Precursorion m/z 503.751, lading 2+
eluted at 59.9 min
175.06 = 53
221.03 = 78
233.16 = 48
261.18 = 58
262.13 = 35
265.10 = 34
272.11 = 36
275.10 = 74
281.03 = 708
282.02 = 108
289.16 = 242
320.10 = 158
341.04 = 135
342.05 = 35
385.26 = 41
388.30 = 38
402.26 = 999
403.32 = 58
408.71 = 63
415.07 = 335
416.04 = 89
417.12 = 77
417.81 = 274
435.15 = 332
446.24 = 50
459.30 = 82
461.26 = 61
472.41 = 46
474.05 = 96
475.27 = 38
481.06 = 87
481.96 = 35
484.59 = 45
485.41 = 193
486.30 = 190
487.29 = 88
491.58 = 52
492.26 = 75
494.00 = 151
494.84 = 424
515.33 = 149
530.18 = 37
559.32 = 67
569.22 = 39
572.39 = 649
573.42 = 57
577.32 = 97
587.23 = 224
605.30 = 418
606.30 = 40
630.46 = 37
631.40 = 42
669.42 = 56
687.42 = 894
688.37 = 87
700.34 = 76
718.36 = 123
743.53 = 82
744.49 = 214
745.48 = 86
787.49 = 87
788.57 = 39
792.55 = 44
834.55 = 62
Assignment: DGFDGILNR
Confidence in the match: 99%
Alternatives: none in contention
Mods: none
Calculated monoisotopic mass: 1005.4880 Da
Share of listed intensity explained: 60%
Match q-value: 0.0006
Order taken from the database: none
What each peak is: y3 = 402.26, y6 = 687.42, y5 = 572.39, parent-H2O^2 = 494.84, b6 = 605.30, b4 = 435.15, y7^2 = 417.81, y2 = 289.16, b6-H2O = 587.23, b3 = 320.10, y4 = 515.33, b7 = 718.36, a6 = 577.32, y6 13C = 688.37, b7-H2O = 700.34, b5 = 492.26, y7 = 834.55, y3 13C = 403.32, y5 13C = 573.42, y6-H2O = 669.42, y1 = 175.06, y8^2 = 446.24, y3-NH3 = 385.26, b6 13C = 606.30, y2-NH3 = 272.11

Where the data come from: Protease used: trypsin. Tandem mass spectra were obtained on LTQ Orbitrap Velos by means of CID fragmentation. MS2 resolution: low (0.5 m/z tolerance).